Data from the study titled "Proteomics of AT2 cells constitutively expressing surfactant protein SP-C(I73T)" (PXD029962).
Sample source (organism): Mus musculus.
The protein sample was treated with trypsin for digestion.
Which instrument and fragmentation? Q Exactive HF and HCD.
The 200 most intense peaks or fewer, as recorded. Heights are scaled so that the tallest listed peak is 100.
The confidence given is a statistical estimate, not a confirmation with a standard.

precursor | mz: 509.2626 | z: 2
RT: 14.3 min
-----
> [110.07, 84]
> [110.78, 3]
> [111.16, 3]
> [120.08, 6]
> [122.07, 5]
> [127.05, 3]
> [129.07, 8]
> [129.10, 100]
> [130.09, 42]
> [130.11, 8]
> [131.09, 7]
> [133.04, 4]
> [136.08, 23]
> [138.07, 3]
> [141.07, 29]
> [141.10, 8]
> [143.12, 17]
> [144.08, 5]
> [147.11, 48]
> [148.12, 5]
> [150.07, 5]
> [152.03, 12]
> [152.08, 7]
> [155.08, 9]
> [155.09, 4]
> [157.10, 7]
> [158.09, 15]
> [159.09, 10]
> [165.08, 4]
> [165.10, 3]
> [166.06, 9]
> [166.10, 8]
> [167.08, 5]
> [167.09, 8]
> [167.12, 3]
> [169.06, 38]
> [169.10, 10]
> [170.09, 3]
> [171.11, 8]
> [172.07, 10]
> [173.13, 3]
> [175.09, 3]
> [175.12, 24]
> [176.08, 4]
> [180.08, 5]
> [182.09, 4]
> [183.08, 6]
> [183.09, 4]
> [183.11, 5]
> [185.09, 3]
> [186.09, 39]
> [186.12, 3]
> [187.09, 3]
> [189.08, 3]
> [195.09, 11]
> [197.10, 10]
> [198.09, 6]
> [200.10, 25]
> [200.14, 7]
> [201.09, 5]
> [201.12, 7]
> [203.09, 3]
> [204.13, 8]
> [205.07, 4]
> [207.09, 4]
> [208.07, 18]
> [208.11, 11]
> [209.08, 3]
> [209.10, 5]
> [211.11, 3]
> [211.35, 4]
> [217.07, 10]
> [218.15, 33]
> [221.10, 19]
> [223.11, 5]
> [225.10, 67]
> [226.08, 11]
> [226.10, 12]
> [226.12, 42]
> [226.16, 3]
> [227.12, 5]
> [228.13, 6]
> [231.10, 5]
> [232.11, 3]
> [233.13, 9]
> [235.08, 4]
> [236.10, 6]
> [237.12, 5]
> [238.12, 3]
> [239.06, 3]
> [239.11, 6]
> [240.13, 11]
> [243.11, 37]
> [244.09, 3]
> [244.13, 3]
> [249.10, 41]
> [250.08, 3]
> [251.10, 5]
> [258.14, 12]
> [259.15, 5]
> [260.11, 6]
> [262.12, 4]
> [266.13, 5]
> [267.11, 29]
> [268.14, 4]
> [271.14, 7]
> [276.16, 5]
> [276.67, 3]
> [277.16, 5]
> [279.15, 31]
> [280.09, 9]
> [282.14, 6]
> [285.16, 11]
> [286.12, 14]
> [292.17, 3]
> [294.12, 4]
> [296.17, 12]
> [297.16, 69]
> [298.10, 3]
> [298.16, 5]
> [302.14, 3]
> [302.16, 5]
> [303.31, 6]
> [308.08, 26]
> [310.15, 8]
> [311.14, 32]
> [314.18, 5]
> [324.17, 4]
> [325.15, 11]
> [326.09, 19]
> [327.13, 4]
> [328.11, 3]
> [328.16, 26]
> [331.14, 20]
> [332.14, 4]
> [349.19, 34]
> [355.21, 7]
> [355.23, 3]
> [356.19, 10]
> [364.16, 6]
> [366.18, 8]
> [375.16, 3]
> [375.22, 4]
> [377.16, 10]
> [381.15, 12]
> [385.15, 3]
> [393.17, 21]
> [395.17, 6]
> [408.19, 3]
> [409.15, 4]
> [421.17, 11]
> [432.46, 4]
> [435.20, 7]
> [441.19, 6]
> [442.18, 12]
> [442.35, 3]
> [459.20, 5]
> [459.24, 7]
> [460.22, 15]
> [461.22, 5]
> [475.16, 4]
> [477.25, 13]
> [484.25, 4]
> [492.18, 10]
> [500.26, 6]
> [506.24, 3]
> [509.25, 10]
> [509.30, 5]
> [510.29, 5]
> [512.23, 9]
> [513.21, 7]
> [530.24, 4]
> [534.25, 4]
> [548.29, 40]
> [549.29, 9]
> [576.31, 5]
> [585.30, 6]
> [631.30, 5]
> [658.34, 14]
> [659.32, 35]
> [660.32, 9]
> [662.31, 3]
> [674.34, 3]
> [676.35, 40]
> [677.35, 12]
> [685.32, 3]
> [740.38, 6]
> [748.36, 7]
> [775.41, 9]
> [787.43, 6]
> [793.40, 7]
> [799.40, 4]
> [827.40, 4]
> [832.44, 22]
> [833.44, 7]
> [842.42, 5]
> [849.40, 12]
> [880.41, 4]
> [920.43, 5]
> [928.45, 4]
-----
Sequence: ANGVQAQMAK [99%]
Modifications: none; Precursor error: +3.3 ppm; Backbone bonds with an ion: 8 of 9; Observed mass: 1016.511 Da; Order not shown by the fragments: A1-N2
Fragment annotation:
129.10 → y1-18
130.09 → y1-17
130.11 → y1-18 13C
131.09 → y1-17 13C
147.11 → y1
148.12 → y1 13C
158.09 → a2
169.06 → b2-17
186.09 → b2
187.09 → b2 13C
200.14 → y2-18
201.12 → y2-17
218.15 → y2
225.10 → b3-18
226.08 → b3-17
226.10 → b3-18 13C
243.11 → b3
271.14 → int NGV
285.16 → int GVQ
324.17 → b4-18
325.15 → b4-17
328.16 → int QAQ
331.14 → int AQM
349.19 → y3
356.19 → int GVQA
459.20 → int QAQM
459.24 → y4-18
460.22 → y4-17
461.22 → y4-17 13C
477.25 → y4
500.26 → parent-18^2
548.29 → y5
549.29 → y5 13C
659.32 → y6-17
660.32 → y6-17 13C
676.35 → y6
677.35 → y6 13C
775.41 → y7
832.44 → y8
833.44 → y8 13C